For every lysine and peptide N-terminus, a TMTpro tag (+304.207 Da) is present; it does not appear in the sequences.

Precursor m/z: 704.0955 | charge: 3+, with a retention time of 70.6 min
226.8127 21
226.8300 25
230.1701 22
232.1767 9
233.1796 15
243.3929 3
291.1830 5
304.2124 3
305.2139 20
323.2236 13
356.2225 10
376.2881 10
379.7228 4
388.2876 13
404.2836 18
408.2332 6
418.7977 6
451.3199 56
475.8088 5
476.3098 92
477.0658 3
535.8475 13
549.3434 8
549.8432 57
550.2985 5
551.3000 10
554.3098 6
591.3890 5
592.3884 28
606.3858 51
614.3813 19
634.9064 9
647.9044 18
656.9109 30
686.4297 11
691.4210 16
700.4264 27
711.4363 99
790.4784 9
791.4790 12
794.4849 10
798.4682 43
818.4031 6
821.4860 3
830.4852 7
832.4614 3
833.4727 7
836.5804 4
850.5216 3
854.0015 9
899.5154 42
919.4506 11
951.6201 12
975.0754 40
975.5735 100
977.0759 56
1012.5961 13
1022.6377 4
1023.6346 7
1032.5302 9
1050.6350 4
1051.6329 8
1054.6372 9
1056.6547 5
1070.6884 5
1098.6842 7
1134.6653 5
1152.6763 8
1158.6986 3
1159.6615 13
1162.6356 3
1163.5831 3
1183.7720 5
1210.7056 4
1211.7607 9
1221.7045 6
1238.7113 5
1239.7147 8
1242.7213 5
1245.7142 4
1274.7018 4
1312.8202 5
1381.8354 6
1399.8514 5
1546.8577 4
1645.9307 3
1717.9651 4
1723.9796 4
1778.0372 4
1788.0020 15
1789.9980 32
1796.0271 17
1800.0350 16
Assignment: VKDFITSPYK
ID confidence: secure, 99%
Modified residues: only the fixed ones
Elemental formula: C81[13C]21H163N15[15N]6O25
Protein match: Nucleotide-utilizing enzyme (cinA, Q6MNP3)
Position in protein: 216-225
Observed mass: 2109.265 Da
Peak assignments:
305.2139 → whole tag
356.2225 → y_3++
376.2881 → a_1
404.2836 → b_1
418.7977 → b_2++
451.3199 → y_1
476.3098 → b_3++
549.8432 → b_4++
606.3858 → b_5++
614.3813 → y_2
647.9044 → b_6-H2O++
656.9109 → b_6++
691.4210 → b_7-H2O++
700.4264 → b_7++
711.4363 → y_3
798.4682 → y_4
821.4860 → b_9-H2O++
830.4852 → b_9++
836.5804 → b_2
854.0015 → y_9++
899.5154 → y_5
951.6201 → b_3
1012.5961 → y_6
1070.6884 → a_4
1098.6842 → b_4
1159.6615 → y_7
1183.7720 → a_5
1211.7607 → b_5
1274.7018 → y_8
1312.8202 → b_6
1381.8354 → b_7-H2O
1399.8514 → b_7

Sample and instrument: Species sampled: Bdellovibrio bacteriovorus HD100. Experimental condition: strain: HD100 and K-12 MG1655; material: cell pellet; genotype: wild type; medium: Ca/HEPES buffer. Proteolysis: trypsin. The peptides were measured on Orbitrap Fusion Lumos.